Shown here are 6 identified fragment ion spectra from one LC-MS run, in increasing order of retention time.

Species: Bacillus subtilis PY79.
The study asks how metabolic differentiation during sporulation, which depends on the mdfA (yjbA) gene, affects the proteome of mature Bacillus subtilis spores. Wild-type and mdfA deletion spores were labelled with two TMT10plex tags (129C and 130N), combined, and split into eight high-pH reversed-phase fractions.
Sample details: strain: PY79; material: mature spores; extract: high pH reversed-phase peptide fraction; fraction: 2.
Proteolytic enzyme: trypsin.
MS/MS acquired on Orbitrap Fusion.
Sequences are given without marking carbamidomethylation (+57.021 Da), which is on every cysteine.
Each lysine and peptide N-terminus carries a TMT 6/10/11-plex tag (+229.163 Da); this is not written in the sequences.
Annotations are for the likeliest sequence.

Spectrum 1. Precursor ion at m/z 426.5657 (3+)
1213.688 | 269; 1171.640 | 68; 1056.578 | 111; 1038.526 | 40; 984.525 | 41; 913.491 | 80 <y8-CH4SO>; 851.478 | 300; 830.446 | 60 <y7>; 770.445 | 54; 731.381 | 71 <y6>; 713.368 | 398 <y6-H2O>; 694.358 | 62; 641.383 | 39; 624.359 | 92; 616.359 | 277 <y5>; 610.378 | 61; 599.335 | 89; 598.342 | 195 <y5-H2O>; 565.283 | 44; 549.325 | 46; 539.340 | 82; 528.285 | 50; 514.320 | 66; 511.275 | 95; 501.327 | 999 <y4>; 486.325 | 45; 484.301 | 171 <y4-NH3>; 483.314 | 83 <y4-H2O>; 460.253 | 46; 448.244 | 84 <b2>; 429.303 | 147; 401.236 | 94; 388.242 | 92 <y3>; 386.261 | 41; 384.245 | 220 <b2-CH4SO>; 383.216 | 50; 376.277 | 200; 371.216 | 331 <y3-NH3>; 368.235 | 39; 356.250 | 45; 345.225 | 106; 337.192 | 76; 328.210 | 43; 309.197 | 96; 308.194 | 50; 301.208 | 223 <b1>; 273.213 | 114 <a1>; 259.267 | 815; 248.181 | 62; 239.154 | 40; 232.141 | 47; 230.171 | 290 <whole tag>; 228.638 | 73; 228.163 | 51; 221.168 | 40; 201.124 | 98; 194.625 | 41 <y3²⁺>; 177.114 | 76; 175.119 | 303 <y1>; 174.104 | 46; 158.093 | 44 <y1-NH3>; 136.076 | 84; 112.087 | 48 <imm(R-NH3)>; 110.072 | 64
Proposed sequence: AM[+15.9949]VN[+0.9840]DIGRR
Probability: 98%
Chemical formula: C49[13C]4H93N16[15N]O17S | Theoretical neutral mass: 1276.6761 Da | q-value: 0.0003 | Measured neutral mass: 1276.675 Da

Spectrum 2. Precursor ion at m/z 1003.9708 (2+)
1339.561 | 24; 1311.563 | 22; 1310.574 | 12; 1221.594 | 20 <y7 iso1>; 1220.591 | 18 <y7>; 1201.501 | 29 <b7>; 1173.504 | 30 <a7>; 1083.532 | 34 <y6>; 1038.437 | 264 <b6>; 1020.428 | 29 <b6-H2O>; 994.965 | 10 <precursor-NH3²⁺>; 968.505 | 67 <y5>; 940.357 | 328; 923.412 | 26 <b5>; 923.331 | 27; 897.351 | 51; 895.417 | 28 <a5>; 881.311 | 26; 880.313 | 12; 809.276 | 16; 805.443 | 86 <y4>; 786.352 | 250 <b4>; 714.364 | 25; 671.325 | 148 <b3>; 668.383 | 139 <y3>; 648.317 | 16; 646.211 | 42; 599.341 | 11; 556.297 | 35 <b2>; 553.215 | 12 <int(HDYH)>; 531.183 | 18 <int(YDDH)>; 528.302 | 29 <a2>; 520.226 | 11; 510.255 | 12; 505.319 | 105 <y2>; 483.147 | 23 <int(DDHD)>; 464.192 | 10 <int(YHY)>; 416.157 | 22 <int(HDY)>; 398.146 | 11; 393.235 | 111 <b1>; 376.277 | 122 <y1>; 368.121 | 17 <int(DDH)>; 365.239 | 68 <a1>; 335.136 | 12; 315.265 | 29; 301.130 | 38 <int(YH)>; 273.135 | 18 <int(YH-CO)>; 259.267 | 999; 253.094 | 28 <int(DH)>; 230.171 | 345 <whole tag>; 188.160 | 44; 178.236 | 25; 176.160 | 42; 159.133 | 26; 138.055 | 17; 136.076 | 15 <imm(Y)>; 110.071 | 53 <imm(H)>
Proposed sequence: YYDDHDYHYEK with an M+1 precursor
Probability: 99%
Chemical formula: C87[13C]8H126N18[15N]2O28 | Theoretical neutral mass: 2004.9260 Da | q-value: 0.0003 | Measured neutral mass: 2005.927 Da (M+1 peak)

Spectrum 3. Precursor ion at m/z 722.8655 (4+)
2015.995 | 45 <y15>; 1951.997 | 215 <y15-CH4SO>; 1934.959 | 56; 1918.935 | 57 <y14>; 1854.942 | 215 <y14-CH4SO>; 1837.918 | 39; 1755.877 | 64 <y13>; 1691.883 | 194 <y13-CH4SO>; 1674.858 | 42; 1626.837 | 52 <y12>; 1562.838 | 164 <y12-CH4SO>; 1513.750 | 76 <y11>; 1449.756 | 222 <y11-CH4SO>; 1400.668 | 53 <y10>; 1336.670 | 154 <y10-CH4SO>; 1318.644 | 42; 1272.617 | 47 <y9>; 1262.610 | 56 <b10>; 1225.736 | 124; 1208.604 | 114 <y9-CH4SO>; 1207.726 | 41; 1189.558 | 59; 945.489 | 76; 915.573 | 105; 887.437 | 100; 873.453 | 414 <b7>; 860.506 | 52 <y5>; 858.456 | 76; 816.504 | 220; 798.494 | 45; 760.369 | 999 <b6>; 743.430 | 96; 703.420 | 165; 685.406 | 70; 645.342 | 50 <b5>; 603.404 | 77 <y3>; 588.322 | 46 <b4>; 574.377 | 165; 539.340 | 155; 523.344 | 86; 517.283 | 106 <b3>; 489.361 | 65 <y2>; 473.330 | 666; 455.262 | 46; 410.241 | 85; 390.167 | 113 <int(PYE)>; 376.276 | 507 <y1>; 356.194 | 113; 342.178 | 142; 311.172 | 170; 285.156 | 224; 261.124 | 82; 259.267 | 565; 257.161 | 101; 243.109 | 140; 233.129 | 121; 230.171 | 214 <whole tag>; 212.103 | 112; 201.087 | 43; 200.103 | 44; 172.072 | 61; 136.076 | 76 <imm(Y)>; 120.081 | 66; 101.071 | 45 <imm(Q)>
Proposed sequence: TGEAGDLPYEILQAM[+15.9949]GDQENIK with a sodium ion in place of a proton (+21.982 Da); the site is not settled
Probability: 90%
Measured neutral mass: 2887.433 Da

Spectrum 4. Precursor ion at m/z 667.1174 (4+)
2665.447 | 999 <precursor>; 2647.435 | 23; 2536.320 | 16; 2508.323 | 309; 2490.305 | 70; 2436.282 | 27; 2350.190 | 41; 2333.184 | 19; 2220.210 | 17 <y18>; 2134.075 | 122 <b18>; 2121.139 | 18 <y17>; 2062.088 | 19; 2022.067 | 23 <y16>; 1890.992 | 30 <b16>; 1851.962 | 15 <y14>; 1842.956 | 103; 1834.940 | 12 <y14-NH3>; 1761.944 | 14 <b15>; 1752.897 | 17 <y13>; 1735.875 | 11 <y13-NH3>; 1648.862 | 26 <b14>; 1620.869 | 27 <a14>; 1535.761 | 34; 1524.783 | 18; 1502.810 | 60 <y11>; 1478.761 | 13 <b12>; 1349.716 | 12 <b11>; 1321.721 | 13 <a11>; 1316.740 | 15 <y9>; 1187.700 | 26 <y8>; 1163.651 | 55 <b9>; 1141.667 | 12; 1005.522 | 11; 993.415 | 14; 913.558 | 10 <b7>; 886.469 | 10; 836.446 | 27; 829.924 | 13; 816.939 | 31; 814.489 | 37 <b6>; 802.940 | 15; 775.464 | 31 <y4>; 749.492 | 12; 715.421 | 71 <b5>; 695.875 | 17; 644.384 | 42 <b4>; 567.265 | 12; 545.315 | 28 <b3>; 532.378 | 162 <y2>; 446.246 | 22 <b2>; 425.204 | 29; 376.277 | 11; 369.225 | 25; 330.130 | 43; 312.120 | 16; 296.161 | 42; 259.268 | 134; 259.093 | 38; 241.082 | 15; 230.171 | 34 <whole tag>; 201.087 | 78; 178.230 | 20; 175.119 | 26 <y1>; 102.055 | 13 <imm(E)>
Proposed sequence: SEVVAVVLDGEEGIIEQDKR plus a sodium ion in place of a proton (+21.982 Da), site not determined
Probability: 90%
Measured neutral mass: 2664.440 Da

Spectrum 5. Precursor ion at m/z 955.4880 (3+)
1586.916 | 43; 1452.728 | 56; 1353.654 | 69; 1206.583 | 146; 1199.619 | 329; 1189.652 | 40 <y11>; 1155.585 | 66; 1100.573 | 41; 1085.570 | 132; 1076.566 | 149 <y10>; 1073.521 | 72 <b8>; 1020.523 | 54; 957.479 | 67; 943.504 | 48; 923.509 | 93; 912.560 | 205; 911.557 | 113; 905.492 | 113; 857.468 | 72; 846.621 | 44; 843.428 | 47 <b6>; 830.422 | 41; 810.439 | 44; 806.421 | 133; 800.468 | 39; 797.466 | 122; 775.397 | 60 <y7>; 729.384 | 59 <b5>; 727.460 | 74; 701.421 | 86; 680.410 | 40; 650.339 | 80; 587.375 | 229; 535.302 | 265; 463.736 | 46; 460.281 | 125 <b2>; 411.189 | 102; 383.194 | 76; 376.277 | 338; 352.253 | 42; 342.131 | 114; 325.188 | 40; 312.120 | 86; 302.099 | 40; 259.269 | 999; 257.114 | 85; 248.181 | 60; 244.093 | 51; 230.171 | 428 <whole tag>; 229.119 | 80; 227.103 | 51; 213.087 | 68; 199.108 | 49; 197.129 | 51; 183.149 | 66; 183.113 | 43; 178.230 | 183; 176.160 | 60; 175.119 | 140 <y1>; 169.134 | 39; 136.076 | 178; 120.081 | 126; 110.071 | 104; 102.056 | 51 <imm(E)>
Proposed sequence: VMPGDNTEM[+15.9949]NVELISTIAIEEGTR
Probability: 85%
Chemical formula: C117[13C]4H203N30[15N]O44S2 | Theoretical neutral mass: 2863.4146 Da | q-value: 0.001 | Measured neutral mass: 2863.442 Da

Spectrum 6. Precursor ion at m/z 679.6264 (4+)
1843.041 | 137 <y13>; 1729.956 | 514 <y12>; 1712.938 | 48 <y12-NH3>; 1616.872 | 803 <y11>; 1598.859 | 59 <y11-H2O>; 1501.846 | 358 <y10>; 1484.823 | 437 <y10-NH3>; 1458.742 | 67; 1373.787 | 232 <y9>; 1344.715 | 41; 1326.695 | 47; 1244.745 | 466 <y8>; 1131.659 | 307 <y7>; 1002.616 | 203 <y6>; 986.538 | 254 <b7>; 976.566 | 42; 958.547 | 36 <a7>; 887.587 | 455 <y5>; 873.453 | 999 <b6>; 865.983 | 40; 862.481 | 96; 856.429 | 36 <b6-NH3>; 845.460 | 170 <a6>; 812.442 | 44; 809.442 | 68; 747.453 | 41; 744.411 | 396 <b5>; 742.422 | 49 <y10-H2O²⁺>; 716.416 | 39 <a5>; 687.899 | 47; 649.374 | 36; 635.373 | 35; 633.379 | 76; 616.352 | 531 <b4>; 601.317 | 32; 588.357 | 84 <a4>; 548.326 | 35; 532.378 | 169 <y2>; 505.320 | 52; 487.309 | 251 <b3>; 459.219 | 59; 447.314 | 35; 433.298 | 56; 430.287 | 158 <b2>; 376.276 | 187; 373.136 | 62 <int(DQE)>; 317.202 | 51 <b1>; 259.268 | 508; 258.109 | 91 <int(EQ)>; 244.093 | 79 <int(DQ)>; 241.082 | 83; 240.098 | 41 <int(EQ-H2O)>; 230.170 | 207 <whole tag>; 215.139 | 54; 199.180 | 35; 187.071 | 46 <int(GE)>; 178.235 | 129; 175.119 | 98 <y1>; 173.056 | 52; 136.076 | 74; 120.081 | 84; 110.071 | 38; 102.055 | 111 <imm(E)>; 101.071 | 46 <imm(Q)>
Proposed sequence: SLGEQELLDQEIEDLIEKR
Probability: 99%
Chemical formula: C112[13C]8H201N27[15N]2O41 | Theoretical neutral mass: 2714.4744 Da | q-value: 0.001 | Measured neutral mass: 2714.476 Da